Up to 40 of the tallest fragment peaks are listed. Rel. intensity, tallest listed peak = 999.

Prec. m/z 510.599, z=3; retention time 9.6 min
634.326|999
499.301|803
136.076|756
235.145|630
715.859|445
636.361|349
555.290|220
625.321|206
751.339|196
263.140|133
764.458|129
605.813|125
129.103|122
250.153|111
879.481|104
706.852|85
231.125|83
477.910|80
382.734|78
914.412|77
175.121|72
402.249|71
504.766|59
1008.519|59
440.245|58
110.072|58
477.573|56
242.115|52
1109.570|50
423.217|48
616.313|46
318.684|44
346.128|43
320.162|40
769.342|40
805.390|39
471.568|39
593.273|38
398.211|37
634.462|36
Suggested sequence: VYGTTEDKHPGVAR - firm, 99%
Molecular formula: C66H104N20O22; Calculated mass: 1528.7634 Da; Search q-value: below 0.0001; Measured neutral mass: 1528.775 Da
Fragment matches: y(1) +R 175.121, y(4) +GVA 402.249, y(5) +P 499.301, y(5)^2 250.153, y(6) +H 636.361, y(6)^2 318.684, y(7) +K 764.458, y(7)^2 382.734, y(8) +D 879.481, y(8)^2 440.245, y(9) +E 1008.519, y(9)^2 504.766, y(10) +T 1109.570, y(10)^2 555.290, y(11)^2 +T 605.813, y(12)^2 +G 634.326, y(12)^3 423.217, y(13)^2 +Y 715.859, y(13)^3 477.573, b(2) +VY 263.140, b(3) +G 320.162, y(12)-H2O^2 625.321, y(13)-H2O^2 706.852, a(2) 235.145, internal-TED 346.128, immonium H 110.072, immonium Y 136.076, y(13)^3 iso1 477.910

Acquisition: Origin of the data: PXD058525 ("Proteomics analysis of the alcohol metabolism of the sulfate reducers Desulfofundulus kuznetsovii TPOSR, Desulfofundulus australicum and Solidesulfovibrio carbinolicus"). The proteins underwent trypsin digestion. The measurements used Orbitrap Exploris 480 as the mass spectrometer and HCD for fragmentation.